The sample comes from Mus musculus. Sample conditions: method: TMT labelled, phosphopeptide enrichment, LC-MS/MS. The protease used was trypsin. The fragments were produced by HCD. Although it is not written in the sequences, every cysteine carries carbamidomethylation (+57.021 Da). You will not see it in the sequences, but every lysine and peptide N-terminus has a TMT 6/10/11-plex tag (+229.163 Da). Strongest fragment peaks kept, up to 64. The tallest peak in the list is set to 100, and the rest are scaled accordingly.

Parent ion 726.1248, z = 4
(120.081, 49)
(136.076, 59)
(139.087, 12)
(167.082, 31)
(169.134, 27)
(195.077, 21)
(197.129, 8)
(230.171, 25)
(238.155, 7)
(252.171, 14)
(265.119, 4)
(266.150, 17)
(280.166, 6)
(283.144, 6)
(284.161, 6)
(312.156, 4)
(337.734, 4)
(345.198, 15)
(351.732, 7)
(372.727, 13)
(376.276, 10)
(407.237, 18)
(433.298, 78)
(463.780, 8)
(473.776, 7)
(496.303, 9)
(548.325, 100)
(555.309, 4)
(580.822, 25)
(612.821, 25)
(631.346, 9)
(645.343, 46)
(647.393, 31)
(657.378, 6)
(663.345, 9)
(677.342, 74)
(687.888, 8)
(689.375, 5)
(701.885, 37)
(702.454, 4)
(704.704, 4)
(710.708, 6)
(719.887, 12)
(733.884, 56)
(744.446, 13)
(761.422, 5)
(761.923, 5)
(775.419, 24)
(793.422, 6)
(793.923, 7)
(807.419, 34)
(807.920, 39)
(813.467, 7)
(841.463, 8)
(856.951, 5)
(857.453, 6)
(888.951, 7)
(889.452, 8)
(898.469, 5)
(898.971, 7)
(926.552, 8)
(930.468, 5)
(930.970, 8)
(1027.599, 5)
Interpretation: DKPM(ox)YDEIFYTLS(ph)PVDGK [very high]
Theoretical neutral mass: 2900.4528 Da
Precursor mass error: +6.0 ppm
Cleavages seen: 14 of 17
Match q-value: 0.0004
Organism: Mus musculus
Observed mass: 2900.470 Da
Order not shown by the fragments: P3-M4, T11-S13
Identified fragments: y3 548.325, y2 433.298, b7++ 677.342, Y immonium 136.076, b8++ 733.884, F immonium 120.081, b9++ isotope 807.920, b9++ 807.419, y4 647.393, PV-CO internal 169.134, intact tag 230.171, b6++ 612.821, y6-H3PO4++ 407.237, y3-NH3++ 266.150, b1 345.198, y5++ 372.727, y5 744.446, y1 376.276, y7-H3PO4 926.552, y7-H3PO4++ 463.780, b10++ isotope 889.452, PV internal 197.129, b11-H2O++ isotope 930.970, b2++ 351.732, b10++ 888.951, y6-H3PO4 813.467, b4++ 473.776, b11-H2O++ 930.468, y8-H3PO4 1027.599, PVD internal 312.156, YT internal 265.119, b2 702.454, b5++ 555.309